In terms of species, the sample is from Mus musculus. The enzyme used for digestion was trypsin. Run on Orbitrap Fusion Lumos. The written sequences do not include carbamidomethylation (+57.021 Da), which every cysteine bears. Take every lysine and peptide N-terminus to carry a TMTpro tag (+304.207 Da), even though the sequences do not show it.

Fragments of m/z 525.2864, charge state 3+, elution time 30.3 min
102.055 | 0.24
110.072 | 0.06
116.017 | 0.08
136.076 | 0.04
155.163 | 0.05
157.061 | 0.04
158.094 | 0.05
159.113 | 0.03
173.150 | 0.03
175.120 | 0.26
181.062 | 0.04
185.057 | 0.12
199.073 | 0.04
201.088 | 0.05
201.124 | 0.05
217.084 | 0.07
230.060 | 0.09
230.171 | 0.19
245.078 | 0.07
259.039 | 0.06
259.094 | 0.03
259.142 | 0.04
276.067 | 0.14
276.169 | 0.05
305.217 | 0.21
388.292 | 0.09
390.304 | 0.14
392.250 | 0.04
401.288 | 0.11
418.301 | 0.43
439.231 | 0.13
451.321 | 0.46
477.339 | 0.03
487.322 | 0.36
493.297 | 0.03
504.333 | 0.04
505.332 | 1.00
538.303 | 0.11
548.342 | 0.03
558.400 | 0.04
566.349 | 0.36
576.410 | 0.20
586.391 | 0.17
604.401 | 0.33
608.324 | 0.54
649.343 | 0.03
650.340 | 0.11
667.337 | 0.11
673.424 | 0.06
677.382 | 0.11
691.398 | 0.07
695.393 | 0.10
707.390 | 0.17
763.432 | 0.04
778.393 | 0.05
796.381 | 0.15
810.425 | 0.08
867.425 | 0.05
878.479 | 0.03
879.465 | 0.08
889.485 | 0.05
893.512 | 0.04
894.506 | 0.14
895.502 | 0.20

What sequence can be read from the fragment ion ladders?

The precursor ion (m/z 525.2864, charge 3+) has a neutral mass of 1572.837 Da.

In the y series, reading runs from the C-terminus and begins at water plus a proton (19.018):
y1 451.321: +432.303 = K(+304.21)
y2 566.349: +115.028 = D
y3 695.393: +129.044 = E
y4 810.425: +115.032 = D
What remains between the final y ion and the whole peptide (MH+)? 763.42 = unidentified residues

Reading the b ions from the N-terminus, with a proton (1.007) as the start:
b1 418.301: +417.294 = L/I with the terminal +304.21
b2 505.332: +87.031 = S
b3 604.401: +99.069 = V
b5 879.465: +275.064 = a gap that may be C(+57.02) + D (this step gives no order)
Last b ion to whole peptide (MH+, less water): 676.37 = unidentified residues

b 604.401 plus y 810.425 differs from the neutral mass plus two protons by 160.03 = C(+57.02)

Peptide match ISVCDEDK; calc. mass 1572.831 Da. These steps cannot tell L from I.

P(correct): 99%
What each peak is: 451.321 = y1, 566.349 = y2, 695.393 = y3, 810.425 = y4, 418.301 = b1, 505.332 = b2, 604.401 = b3, 879.465 = b5, 548.342 = y2-H2O, 677.382 = y3-H2O, 487.322 = b2-H2O, 586.391 = b3-H2O, 390.304 = a1, 477.339 = a2, 576.410 = a3, 217.084 = internal DE-CO, 245.078 = internal DE, 276.067 = internal CD, 102.055 = imm. E, 305.217 = tag ion